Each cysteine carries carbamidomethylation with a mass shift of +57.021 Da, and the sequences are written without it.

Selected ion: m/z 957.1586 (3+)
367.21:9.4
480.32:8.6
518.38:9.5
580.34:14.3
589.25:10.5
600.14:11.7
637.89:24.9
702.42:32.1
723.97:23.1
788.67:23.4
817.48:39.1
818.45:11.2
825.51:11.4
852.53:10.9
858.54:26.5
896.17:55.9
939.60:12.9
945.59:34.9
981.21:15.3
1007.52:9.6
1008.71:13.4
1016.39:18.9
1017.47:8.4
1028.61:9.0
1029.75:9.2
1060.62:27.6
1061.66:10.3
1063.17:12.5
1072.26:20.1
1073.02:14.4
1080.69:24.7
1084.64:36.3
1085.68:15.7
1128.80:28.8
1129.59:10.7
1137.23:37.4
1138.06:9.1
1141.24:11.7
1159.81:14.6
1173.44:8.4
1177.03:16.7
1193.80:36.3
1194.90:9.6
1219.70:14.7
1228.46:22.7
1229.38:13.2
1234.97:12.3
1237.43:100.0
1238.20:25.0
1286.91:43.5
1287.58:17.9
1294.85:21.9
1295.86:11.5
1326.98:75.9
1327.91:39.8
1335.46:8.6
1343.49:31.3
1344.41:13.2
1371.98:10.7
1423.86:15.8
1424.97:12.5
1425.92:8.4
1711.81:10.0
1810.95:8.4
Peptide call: AILVSLLQANRDEGDDVDKDLAGQDAK
Match confidence: 0.99
Molecular formula: C120H201N35O46
Share of listed intensity explained: 66%
Cleavages seen: 18 of 26
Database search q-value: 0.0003
Measured neutral mass: 2868.454 Da
Order not shown by the fragments: A1-I2, Q8-A9, N10-D12, G14-D15, G23-D25, A26-K27
Matched peaks: 518.38 (y5), 580.34 (y11^2+), 589.25 (y6), 637.89 (y12^2+), 702.42 (y7), 723.97 (y14^2+), 788.67 (y15^2+), 817.48 (y8), 818.45 (y8 M+1), 825.51 (y23^3+), 858.54 (y24^3+), 896.17 (y25^3+), 945.59 (y9), 981.21 (y18^2+), 1007.52 (y19-H2O^2+), 1060.62 (y10), 1061.66 (y10 M+1), 1080.69 (y20^2+), 1084.64 (b20^2+), 1137.23 (y21^2+), 1141.24 (b21^2+), 1159.81 (y11), 1177.03 (b22^2+), 1193.80 (y22^2+), 1237.43 (y23^2+), 1286.91 (y24^2+), 1294.85 (b12), 1295.86 (b12 M+1), 1326.98 (b25^2+), 1343.49 (y25^2+), 1423.86 (b13), 1424.97 (b13 M+1)

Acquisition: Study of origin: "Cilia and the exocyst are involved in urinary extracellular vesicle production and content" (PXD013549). Species sampled: Canis lupus familiaris. Experimental condition: strain: MDCK; material: extracellular vesicles from conditioned medium; medium: MEM with 5% exosome-depleted FBS; extract: ultracentrifugation pellet, tryptic digest. The digest was prepared with trypsin. Note that the instrument was LTQ Orbitrap Elite. Fragments were measured at unit resolution, so match them within 0.5 m/z.